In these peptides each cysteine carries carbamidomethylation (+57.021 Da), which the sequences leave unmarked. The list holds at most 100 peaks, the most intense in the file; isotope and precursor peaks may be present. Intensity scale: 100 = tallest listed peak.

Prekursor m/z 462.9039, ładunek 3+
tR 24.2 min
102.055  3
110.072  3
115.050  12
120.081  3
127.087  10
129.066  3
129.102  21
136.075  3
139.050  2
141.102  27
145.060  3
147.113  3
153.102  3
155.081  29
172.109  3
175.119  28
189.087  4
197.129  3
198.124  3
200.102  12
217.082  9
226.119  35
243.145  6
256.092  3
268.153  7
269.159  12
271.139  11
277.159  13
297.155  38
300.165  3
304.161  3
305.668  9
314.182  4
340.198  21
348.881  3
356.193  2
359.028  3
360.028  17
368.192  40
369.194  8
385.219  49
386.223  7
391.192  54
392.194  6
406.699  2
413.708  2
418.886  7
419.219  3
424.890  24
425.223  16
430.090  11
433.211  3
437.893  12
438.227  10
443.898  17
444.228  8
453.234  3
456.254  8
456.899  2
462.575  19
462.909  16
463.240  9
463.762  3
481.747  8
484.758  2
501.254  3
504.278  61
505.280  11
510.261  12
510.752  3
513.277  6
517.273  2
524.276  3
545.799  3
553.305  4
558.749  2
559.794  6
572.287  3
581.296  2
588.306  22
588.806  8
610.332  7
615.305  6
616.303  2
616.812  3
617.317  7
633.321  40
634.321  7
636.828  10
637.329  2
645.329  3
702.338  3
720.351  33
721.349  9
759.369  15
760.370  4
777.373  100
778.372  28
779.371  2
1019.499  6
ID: PGAAAK(+114.04)GSELSER
Assignment confidence: near certain, 99%
Theoretical neutral mass: 1385.6899 Da | Precursor mass error: -0.0 ppm | Bonds covered: 12 of 12 | Protein: Translation initiation factor eIF2B subunit beta (Eif2b2, Q99LD9) | Residues: 2-14 | Taxon: Mus musculus | Observed mass: 1385.690 Da | Order taken from the database: none
Annotated peaks:
175.119 y1 +R
304.161 y2 +E
391.192 y3 +S
504.278 y4 +L
633.321 y5 +E
720.351 y6 +S
777.373 y7 +G
510.261 y8^2 +K(+114.04)
581.296 y10^2 +AA
616.812 y11^2 +A
645.329 y12^2 +G
155.081 b2 +PG
226.119 b3 +A
297.155 b4 +A
368.192 b5 +A
610.332 b6 +K(+114.04)
305.668 b6^2
615.305 y5-H2O
702.338 y6-H2O
759.369 y7-H2O
501.254 y8-H2O^2
572.287 y10-H2O^2
433.211 b9-H2O^2
127.087 a2
198.124 a3
269.159 a4
340.198 a5
456.899 p-H2O^3
129.066 int GA
145.060 int GS
189.087 int SE-CO
200.102 int GAA
217.082 int SE
271.139 int GAAA
300.165 int K(+114.04)G
314.182 int AK(+114.04)
385.219 int AAK(+114.04)
456.254 int AAAK(+114.04)
102.055 imm. E
369.194 b5+i
386.223 int AAK(+114.04)+i
392.194 y3+i
505.280 y4+i
634.321 y5+i
721.349 y6+i
760.370 y7-H2O+i
778.372 y7+i
779.371 y7+2i

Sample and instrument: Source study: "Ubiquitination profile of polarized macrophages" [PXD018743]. The sample was obtained from Mus musculus. Conditions of this sample: material: macrophages; treatment: lipopolysaccharide; extract: K-ε-GG ubiquitin remnant peptide enrichment. Proteolytic enzyme: trypsin. Measured on Q Exactive (HCD).